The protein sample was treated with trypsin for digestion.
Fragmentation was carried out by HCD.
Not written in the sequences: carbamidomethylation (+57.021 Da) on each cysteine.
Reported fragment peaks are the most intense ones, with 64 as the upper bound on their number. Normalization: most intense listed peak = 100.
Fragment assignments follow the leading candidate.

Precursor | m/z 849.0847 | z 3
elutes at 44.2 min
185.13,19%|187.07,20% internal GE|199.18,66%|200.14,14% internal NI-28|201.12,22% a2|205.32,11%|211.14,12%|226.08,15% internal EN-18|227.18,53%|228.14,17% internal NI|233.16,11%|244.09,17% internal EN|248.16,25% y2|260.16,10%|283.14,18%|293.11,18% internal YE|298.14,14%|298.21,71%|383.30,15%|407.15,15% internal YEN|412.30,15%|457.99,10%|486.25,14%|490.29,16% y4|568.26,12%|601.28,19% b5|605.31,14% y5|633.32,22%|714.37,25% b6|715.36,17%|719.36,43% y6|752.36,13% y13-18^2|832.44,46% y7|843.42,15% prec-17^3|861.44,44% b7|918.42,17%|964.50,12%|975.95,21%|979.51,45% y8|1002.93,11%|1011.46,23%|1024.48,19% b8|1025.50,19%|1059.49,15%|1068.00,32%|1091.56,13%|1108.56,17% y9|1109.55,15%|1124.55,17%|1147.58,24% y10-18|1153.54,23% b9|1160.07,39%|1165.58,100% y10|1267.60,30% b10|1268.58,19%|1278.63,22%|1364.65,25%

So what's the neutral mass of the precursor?
The calculation (m/z − 1.00728) × 3 returns 2544.232 Da.

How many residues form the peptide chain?
21 amino acid residues.

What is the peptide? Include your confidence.
1. DIKDEIFYENIGEFINDEITK, confident